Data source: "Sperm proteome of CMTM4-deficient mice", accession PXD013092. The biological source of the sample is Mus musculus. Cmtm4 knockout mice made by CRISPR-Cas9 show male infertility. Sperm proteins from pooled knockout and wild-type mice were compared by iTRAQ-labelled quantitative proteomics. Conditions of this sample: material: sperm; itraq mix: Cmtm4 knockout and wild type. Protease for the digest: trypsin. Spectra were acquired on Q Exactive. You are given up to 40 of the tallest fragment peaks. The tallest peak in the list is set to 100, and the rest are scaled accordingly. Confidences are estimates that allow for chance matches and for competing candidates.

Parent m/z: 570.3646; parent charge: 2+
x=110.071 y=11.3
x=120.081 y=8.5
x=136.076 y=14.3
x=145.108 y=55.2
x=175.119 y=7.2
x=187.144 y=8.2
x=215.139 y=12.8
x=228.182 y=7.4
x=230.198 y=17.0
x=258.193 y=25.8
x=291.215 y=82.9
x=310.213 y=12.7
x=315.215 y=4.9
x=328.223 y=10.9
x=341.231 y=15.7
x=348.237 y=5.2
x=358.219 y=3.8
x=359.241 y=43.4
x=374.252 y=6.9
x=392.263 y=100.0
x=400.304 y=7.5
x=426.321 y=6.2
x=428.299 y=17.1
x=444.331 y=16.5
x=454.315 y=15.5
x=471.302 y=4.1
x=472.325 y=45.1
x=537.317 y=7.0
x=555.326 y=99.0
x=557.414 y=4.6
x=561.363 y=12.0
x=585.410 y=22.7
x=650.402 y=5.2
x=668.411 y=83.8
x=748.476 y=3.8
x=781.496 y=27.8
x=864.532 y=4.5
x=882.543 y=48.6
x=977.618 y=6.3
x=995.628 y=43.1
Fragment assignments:
y2 392.263
y3 555.326
y4 668.411
y1 291.215
tag ion 145.108
y6 882.543
b3 472.325
b2 359.241
y5 781.496
b1 258.193
b4 585.410
a1 230.198
a3 444.331
b2-H2O 341.231
b3-H2O 454.315
immonium Y 136.076
int(TI) 215.139
int(TIL-H2O) 310.213
parent-H2O++ 561.363
int(TIL) 328.223
int(TI-CO) 187.144
y3-H2O 537.317
y2-H2O 374.252
y4-H2O 650.402
a4 557.414
y6-H2O 864.532
b5 748.476
Interpretation: [iTRAQ4plex]-LTILYTK[iTRAQ4plex], secure
Elemental formula: C49[13C]6H94N10[15N]2O13
Calculated monoisotopic mass: 1138.7205 Da
Mass error: -5.2 ppm
Bonds covered: 6 of 6
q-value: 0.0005
Source protein: NADH dehydrogenase [ubiquinone] 1 alpha subcomplex subunit 5 (Ndufa5, Q9CPP6)
Protein positions: 24-30
Organism: Mus musculus
Neutral mass: 1138.715 Da
Stretches of unproven order: none